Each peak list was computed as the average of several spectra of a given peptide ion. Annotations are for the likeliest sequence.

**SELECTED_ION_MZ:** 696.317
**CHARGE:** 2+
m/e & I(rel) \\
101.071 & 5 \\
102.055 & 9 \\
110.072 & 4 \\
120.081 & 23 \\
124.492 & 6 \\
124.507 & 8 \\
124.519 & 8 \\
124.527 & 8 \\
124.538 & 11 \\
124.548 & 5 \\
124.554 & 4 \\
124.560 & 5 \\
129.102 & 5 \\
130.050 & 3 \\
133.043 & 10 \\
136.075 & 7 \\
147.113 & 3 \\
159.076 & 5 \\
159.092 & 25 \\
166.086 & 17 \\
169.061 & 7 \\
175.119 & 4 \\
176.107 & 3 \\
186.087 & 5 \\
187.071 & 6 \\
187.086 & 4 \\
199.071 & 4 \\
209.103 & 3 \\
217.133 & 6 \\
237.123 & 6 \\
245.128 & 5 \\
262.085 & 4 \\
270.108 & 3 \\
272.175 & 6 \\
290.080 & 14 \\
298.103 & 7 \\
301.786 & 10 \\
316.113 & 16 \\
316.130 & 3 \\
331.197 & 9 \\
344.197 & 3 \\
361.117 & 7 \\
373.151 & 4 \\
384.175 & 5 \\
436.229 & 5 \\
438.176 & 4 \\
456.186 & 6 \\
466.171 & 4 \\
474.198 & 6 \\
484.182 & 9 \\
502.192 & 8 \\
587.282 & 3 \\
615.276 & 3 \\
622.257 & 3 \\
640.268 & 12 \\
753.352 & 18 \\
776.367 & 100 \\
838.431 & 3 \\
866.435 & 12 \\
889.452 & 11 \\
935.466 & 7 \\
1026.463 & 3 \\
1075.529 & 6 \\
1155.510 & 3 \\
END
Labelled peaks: 166.086 = y1 | 237.123 = y2 | 209.103 = b2 | 640.268 = b6 | 753.352 = b7 | 866.435 = b8 | 1026.463 = b9 | 1155.510 = b10 | 622.257 = b6-H2O | 838.431 = a8 | 102.055 = imm(E) | 110.072 = imm(H) | 120.081 = imm(F) | 133.043 = imm(C(cam))
Interpretation: HATNSELLC[+57.0215]EAF 0.99
Modifications: carbamidomethylation on C9
Formula: C59H90N16O21S
Calculated monoisotopic mass: 1390.6187 Da
Cleavages seen: 7 of 11
From protein: Met repressor (metJ, P0A8U6)
Order not fixed by the main ion series: H1-A2, T3-E6

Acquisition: The analysed material came from Escherichia coli. How were the ions fragmented? By HCD.